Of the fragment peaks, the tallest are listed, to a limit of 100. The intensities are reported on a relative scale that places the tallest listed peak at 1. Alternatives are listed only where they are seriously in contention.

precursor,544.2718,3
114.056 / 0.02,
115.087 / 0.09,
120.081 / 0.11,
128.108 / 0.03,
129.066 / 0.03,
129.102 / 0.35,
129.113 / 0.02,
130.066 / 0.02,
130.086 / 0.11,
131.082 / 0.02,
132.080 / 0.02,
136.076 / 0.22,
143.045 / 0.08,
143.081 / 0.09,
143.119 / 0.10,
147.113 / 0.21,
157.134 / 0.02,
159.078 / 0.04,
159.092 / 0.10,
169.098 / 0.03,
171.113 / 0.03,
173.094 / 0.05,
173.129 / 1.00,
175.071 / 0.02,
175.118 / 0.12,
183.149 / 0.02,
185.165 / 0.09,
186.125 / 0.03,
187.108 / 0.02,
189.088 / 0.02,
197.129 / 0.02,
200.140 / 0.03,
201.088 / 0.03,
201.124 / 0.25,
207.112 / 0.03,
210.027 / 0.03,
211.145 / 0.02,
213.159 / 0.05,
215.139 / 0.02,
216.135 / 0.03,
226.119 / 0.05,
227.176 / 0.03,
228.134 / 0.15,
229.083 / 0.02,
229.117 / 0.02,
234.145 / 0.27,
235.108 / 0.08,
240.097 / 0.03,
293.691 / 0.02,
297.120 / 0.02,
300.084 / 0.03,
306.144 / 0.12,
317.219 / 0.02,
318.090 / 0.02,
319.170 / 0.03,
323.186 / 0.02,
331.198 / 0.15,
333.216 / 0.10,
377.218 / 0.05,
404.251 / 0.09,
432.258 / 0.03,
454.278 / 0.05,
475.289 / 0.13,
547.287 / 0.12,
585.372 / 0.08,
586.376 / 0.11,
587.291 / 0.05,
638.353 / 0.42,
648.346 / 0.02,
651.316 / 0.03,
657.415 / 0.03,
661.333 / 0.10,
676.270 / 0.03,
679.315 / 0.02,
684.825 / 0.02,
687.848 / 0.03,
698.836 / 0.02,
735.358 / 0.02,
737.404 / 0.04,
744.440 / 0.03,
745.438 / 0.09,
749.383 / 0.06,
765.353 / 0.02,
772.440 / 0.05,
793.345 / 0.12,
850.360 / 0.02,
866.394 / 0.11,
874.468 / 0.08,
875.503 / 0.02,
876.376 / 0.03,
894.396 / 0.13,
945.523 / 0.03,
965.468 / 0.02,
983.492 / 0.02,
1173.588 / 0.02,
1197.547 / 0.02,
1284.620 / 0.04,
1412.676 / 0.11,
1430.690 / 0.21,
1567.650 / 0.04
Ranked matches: no confident match
Observed mass: 1629.794 Da

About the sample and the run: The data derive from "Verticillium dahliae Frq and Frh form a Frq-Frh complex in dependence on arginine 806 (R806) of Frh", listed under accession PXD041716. Sample species: Verticillium dahliae JR2. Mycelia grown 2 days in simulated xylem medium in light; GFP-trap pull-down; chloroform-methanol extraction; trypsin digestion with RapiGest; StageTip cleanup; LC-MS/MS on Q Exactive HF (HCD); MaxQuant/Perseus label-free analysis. The enzyme used for digestion was trypsin. Instrument of acquisition: Q Exactive HF. Charge deconvolution was applied to those fragments whose charge was readable.